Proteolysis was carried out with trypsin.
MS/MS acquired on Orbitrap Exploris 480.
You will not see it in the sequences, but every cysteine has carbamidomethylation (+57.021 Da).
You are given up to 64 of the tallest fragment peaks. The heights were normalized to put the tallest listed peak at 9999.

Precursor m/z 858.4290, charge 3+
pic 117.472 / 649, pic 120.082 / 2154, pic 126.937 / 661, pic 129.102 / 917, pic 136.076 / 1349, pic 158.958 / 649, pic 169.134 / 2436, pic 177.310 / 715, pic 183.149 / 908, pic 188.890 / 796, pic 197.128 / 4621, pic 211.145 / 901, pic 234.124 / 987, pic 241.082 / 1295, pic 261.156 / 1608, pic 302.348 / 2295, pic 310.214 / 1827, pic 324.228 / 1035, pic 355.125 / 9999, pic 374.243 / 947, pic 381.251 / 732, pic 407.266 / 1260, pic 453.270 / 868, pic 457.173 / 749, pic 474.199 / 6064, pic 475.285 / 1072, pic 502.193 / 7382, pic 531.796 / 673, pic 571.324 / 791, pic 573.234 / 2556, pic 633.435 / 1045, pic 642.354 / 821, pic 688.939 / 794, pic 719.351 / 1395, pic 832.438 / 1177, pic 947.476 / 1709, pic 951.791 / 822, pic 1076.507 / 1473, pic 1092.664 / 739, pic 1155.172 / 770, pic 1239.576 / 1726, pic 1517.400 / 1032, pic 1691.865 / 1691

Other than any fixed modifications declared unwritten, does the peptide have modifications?
Reportable modification: yes; cyclisation to pyroglutamate on the N-terminus.

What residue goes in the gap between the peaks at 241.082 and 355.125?
Difference 114.043, in line with asparagine (N) (residue mass 114.043).

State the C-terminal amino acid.
That is lysine (K).

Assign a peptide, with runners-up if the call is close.
[-17.0265]-QENFAPVLPIIEYEDLDETINK, firm

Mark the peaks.
120.082 F immonium | 129.102 y1-18 | 136.076 Y immonium | 169.134 int(PV-28) | 183.149 int(LP-28) | 197.128 int(PV) | 211.145 int(LP) | 241.082 b2 | 261.156 y2 | 310.214 int(PVL) | 324.228 int(LPI) | 355.125 b3 | 374.243 y3 | 381.251 int(APVL) | 407.266 int(PVLP) | 453.270 int(PIIE) | 474.199 a4 | 475.285 y4 | 502.193 b4 | 573.234 b5 | 633.435 int(PVLPII) | 719.351 y6 | 832.438 y7 | 947.476 y8 | 1076.507 y9 | 1239.576 y10 | 1691.865 y14

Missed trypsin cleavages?
It has none.

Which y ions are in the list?
y2, y3, y4, y6, y7, y8, y9, y10 and y14.

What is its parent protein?
Fatty aldehyde dehydrogenase HFD1 (HFD1, Q04458), residues 368 to 389.